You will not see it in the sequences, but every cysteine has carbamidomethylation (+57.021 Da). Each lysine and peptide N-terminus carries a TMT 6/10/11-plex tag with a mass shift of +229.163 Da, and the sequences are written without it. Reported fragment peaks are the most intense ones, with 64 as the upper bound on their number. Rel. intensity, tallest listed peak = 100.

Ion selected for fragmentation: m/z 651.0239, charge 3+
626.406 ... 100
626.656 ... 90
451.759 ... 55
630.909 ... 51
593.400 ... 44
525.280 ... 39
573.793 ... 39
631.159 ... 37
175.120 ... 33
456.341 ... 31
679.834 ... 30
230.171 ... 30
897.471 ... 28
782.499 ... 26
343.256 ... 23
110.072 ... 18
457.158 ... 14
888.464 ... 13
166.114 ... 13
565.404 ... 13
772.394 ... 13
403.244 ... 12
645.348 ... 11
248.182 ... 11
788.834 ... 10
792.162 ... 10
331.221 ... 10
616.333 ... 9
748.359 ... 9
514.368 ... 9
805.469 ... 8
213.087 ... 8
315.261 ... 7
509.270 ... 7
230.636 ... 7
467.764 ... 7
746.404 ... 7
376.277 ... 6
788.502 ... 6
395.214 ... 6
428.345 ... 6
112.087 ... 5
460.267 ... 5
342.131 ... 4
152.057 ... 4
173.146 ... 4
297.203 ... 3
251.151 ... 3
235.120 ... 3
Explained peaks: 175.120 y1 +R; 331.221 y2 +R; 166.114 y2²⁺; 460.267 y3 +E; 230.636 y3²⁺; 395.214 y6²⁺ +SLE; 451.759 y7²⁺ +I; 509.270 y8²⁺ +D; 573.793 y9²⁺ +E; 679.834 y11²⁺ +PD; 748.359 y12²⁺ +H; 343.256 b1 +L; 456.341 b2 +I; 593.400 b3 +H; 297.203 b3²⁺; 403.244 b5²⁺ +PD; 467.764 b6²⁺ +E; 525.280 b7²⁺ +D; 746.404 b11²⁺; 772.394 y6-NH3; 616.333 b9-H2O²⁺; 315.261 a1; 428.345 a2; 565.404 a3; 645.348 parent-NH3³⁺; 213.087 int. PD; 235.120 int. HP; 251.151 int. IH; 342.131 int. PDE; 457.158 int. PDED; 110.072 imm H; 112.087 imm R-NH3; 230.171 cleaved tag
Peptide: LIHPDEDISLEERR [very strong, 99%]
Mass error: +6.4 ppm; Source protein: BUB3-interacting and GLEBS motif-containing protein ZNF207 (ZNF207, O43670)

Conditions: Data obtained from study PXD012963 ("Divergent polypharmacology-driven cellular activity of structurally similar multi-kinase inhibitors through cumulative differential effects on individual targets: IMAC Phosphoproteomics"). Species: Homo sapiens. Proteolysis: trypsin. Data were collected on Q Exactive.